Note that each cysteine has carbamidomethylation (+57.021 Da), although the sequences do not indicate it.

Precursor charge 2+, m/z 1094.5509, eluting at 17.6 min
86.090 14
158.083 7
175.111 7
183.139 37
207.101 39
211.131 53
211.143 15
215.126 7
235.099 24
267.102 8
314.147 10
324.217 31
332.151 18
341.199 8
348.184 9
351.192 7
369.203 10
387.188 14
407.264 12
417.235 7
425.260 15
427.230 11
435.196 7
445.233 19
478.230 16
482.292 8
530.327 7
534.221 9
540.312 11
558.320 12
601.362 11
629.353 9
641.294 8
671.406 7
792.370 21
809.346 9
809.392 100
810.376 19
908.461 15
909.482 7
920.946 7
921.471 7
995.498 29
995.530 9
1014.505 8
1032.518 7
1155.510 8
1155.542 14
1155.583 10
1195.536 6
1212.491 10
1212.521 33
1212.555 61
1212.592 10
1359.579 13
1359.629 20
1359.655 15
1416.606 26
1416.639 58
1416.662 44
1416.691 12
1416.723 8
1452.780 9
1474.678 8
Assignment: SFIPLITGFGCSVPAYMATR
How sure: firm
Competing matches: none
Theoretical neutral mass: 2187.0857 Da
Matched intensity: 34%
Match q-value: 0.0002
Protein: Fe(2+) transporter FeoB (feoB, O25396)
Protein positions: 330-349
Taxon: Helicobacter pylori
Neutral mass: 2187.087 Da
Order taken from the database: S1-I3, P4-L5, P14-R20
Peak assignments: y7 at 809.39, y8 at 908.46, y9 at 995.50, y10 at 1155.54, y11 at 1212.56, y12 at 1359.63, y13 at 1416.64, y17++ at 920.95, b5 at 558.32, b6 at 671.41, y7-NH3 at 792.37, y11-NH3 at 1195.54, b4-H2O at 427.23, b5-H2O at 540.31

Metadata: Experimental condition: organism: Helicobacter pylori. The peptides come from proteins digested with trypsin.